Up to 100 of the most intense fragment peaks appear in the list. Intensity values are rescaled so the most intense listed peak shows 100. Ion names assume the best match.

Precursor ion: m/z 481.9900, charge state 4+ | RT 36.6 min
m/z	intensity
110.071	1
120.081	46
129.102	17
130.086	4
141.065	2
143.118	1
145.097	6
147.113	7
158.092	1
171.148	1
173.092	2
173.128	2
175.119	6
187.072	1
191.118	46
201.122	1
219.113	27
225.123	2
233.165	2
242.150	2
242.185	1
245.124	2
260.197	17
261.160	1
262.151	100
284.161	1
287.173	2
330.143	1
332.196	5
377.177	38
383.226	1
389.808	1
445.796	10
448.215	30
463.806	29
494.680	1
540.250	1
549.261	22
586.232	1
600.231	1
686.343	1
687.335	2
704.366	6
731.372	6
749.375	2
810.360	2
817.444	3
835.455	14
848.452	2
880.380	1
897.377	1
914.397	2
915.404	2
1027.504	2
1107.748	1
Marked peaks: 175.12 -> y1+ +R, 262.15 -> y2+ +S, 377.18 -> y3+ +D, 448.22 -> y4+ +A, 549.26 -> y5+ +T, 749.38 -> y7+ +SL, 848.45 -> y8+ +V, 219.11 -> b2+ +AF, 332.20 -> b3+ +L, 158.09 -> y1-NH3+, 245.12 -> y2-NH3+, 731.37 -> y7-H2O+, 191.12 -> a2+, 145.10 -> int(TA-CO), 173.09 -> int(TA), 173.13 -> int(SL-CO), 187.07 -> int(AD), 201.12 -> int(SL), 233.17 -> int(FL-CO), 242.15 -> int(LQ), 261.16 -> int(FL), 110.07 -> immonium H, 120.08 -> immonium F
Best match: AFLQTYSHEVSLTADSR
Estimated confidence: 0.99
Calculated mass: 1923.9327 Da | Explained intensity: 72% | Bond coverage: 9 of 16 | Measured neutral mass: 1923.931 Da | Residues the ladder does not order: A1-F2, Q4-E9, S11-L12

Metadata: Source species: Homo sapiens. The proteins had been digested by trypsin. Fragmentation by HCD.